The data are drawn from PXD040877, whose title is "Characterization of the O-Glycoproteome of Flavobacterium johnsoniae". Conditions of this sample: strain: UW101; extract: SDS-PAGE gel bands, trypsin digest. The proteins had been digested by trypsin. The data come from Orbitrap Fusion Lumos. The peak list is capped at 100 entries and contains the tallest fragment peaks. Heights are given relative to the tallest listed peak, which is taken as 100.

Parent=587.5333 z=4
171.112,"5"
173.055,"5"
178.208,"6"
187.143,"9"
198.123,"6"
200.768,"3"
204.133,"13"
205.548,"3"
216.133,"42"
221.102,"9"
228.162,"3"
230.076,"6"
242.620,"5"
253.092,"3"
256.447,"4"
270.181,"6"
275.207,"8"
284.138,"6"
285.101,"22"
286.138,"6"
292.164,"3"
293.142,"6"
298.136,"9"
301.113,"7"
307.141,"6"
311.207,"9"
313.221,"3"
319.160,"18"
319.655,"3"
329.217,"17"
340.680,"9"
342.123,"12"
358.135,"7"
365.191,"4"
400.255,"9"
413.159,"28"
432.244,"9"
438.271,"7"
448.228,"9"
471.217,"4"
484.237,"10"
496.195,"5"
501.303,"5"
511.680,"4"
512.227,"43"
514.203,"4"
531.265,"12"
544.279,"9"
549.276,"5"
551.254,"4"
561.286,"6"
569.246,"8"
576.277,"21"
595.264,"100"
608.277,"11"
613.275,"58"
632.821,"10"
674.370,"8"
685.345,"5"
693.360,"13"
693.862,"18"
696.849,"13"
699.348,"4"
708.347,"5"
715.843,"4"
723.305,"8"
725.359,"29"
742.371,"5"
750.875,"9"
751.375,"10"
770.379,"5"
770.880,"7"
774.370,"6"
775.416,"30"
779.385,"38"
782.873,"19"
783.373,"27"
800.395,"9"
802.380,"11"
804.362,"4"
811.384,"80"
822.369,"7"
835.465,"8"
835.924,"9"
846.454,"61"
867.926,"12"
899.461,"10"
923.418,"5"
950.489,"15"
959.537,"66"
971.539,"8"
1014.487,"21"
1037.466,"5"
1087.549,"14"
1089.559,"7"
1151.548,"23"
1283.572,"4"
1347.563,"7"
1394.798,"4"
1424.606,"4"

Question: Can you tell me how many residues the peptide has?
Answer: 22 residues long.

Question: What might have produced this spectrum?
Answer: M(ox)HGAVTLGDGGALHDVTNM(ox)YKK
How sure: 99%

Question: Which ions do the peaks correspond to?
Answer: 171.11 = int AV, 173.06 = int GD, 221.10 = b2-64, 230.08 = int GDG, 253.09 = int HD, 275.21 = y2, 285.10 = b2, 286.14 = int LGD, 292.16 = int YK, 298.14 = b6-18^2, 301.11 = int DGGA, 307.14 = b6^2, 342.12 = b3, 365.19 = int HGAV, 413.16 = b4, 438.27 = y3, 448.23 = b5-64, 512.23 = b5, 544.28 = y9-64^2, 549.28 = b6-64, 576.28 = y9^2, 595.26 = b6-18, 613.28 = b6, 632.82 = y10^2, 693.36 = y13-64^2, 693.86 = y13-64^2 M+1, 696.85 = y12^2, 699.35 = y5, 708.35 = b7-18, 725.36 = y13^2, 750.88 = y14-64^2, 751.38 = y14-64^2 M+1, 774.37 = b16^2, 779.39 = y15-64^2, 782.87 = y14^2, 783.37 = b8, 800.40 = y6, 802.38 = y15-18^2, 811.38 = y15^2, 835.47 = y7-64, 835.92 = y16-64^2, 867.93 = y16^2, 899.46 = y7, 950.49 = y8-64, 1014.49 = y8, 1087.55 = y9-64, 1151.55 = y9
Apparently also in the isolation window: SKIATLEIDGK, charge 2, m/z 587.84; its peaks: 204.13 = y2, 216.13 = b2, 319.16 = y3, 329.22 = b3, 400.26 = b4, 432.24 = y4, 501.30 = b5, 561.29 = y5, 674.37 = y6, 775.42 = y7, 846.45 = y8, 959.54 = y9, 971.54 = b9